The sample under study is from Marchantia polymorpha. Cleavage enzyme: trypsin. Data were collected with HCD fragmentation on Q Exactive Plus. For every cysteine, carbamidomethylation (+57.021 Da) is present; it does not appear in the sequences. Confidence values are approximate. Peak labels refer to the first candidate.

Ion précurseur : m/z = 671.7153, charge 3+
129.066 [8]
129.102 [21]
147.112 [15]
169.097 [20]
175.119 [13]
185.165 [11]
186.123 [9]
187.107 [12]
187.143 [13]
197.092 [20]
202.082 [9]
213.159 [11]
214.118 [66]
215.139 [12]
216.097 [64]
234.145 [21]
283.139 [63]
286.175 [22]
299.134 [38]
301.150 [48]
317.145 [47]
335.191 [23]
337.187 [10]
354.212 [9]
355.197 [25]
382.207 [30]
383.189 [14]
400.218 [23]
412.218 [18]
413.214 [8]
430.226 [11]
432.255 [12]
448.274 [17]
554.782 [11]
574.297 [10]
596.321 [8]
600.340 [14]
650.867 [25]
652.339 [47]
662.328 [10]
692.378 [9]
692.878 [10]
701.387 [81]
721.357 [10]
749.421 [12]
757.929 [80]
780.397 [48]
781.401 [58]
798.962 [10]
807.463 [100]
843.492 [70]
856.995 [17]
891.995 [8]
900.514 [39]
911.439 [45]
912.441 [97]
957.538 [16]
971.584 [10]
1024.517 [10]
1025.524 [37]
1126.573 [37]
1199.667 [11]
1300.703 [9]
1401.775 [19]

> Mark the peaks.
{"147.112": "y_1+ +K", "234.145": "y_2+ +S", "335.191": "y_3+ +T", "448.274": "y_4+ +L", "843.492": "y_8+", "971.584": "y_9+ +K", "1199.667": "y_11+ +NN", "600.340": "y_11++", "650.867": "y_12++ +T", "1401.775": "y_13+ +T", "701.387": "y_13++", "757.929": "y_14++ +I", "807.463": "y_15++ +V", "856.995": "y_16++ +V", "900.514": "y_17++ +S", "957.538": "y_18++ +N", "214.118": "b_2+ +VN", "301.150": "b_3+ +S", "400.218": "b_4+ +V", "129.102": "y_1-H2O+", "692.378": "y_13-H2O++", "692.878": "y_13-NH3++", "749.421": "y_14-NH3++", "891.995": "y_17-NH3++", "197.092": "b_2-NH3+", "283.139": "b_3-H2O+", "382.207": "b_4-H2O+", "383.189": "b_4-NH3+", "1025.524": "b_10-NH3+", "186.123": "a_2+", "169.097": "internal SV-H2O", "185.165": "internal VI-CO", "187.107": "internal SV", "187.143": "internal IT-CO", "202.082": "internal NS", "213.159": "internal VI", "215.139": "internal IT", "286.175": "internal SVV", "354.212": "internal KPQ"}

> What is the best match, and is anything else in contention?
VNSVVITTNNKPQGILTSK
Est. probability: 99%
Apparently also in the isolation window: TNTLMQGYSGIR, 2+, precursor 670.83. Ions: y_1+ 175.119, b_2+ 216.097, b_3+ 317.145, b_4+ 430.226, y_4+ 432.255, y_6+ 652.339, y_7+ 780.397, y_8+ 911.439, y_9+ 1024.517